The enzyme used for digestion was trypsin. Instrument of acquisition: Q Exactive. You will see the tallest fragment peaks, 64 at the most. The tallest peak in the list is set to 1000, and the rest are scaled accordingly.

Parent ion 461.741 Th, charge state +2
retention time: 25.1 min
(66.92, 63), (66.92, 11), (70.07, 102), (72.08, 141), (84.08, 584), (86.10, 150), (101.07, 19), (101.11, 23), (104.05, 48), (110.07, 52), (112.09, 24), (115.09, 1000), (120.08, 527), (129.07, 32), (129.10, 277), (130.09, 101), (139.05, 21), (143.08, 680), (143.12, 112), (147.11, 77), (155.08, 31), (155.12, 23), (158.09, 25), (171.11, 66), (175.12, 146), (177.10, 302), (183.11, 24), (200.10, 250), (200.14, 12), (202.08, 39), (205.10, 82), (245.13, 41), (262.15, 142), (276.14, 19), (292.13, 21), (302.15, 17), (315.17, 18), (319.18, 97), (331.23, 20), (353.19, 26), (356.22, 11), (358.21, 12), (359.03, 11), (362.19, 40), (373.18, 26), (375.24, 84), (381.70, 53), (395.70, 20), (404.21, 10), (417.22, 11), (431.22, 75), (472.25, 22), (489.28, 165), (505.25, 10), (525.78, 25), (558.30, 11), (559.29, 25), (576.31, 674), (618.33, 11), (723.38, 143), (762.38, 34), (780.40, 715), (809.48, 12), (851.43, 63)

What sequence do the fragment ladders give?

The precursor, m/z 461.741 with charge state 2+, has neutral mass 921.467 Da.

Beginning at water plus a proton (19.018), read the y ions from the C-terminus:
y1 175.12: +156.10 = R
y2 262.15: +87.03 = S
y3 375.24: +113.09 = L/I
y4 489.28: +114.04 = N
y5 576.31: +87.03 = S
y6 723.38: +147.07 = F
y7 780.40: +57.02 = G
y8 851.43: +71.03 = A
Mass difference, last y ion to MH+: 71.04 = A

We read the b series from the N-terminus, starting from a proton (1.007):
b2 143.08: +142.07 = perhaps A + A
b3 200.10: +57.02 = G

The peptide comes out as AAGFSNLSR, calculated mass 921.467 Da. Note that the steps do not separate L from I.

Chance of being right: 99%
Peak assignments:
* 175.12 = y1
* 262.15 = y2
* 375.24 = y3
* 489.28 = y4
* 576.31 = y5
* 723.38 = y6
* 362.19 = y6^2
* 780.40 = y7
* 851.43 = y8
* 143.08 = b2
* 200.10 = b3
* 158.09 = y1-NH3
* 245.13 = y2-NH3
* 358.21 = y3-NH3
* 472.25 = y4-NH3
* 558.30 = y5-H2O
* 353.19 = y6-H2O^2
* 381.70 = y7-H2O^2
* 417.22 = y8-H2O^2
* 115.09 = a2
* 101.07 = AG-CO internal
* 129.07 = AG internal
* 177.10 = GF-CO internal
* 202.08 = SN internal
* 205.10 = GF internal
* 276.14 = AGF internal
* 292.13 = GFS internal
* 86.10 = immonium L/I
* 112.09 = immonium R-NH3
* 120.08 = immonium F